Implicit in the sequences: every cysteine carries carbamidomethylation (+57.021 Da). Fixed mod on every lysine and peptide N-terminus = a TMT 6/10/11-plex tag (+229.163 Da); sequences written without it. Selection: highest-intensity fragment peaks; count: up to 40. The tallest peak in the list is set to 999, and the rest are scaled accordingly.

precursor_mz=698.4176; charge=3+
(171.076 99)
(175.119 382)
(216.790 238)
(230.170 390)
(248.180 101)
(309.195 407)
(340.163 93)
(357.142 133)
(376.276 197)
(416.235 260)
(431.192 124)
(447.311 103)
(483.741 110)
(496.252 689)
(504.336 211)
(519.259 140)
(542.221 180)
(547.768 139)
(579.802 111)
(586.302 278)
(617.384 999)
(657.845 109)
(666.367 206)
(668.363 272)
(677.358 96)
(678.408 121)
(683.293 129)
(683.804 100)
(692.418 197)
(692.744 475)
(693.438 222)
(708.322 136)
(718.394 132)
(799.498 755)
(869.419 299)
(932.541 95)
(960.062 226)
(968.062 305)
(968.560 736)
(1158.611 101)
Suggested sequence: AKPVSSKPDSAYR
Estimated probability: 90%
Modified residues: only the fixed ones | Calculated mass: 2092.2249 Da | Error: +2.9 ppm | Share of listed intensity explained: 32% | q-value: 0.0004 | Protein match: Fatty acid CoA ligase Acsl3 (Acsl3, Q63151) | Protein's organism: Rattus norvegicus | Precursor neutral mass: 2092.231 Da
Labelled peaks:
- y1+, 175.119
- y4+, 496.252
- y11++, 718.394
- b9++, 799.498
- b12++, 960.062
- p-H2O+++, 692.418
- p-NH3+++, 692.744
- whole tag, 230.170

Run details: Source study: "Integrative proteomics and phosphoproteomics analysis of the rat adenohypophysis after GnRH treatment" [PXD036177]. The sample was taken from Rattus norvegicus. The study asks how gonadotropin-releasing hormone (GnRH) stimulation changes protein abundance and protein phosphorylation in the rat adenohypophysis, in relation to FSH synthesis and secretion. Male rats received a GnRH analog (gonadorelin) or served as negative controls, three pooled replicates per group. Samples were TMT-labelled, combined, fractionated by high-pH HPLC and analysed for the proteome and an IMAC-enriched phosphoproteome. Cleaved with trypsin. Peptides were fragmented with HCD and the spectra were recorded on Q Exactive HF.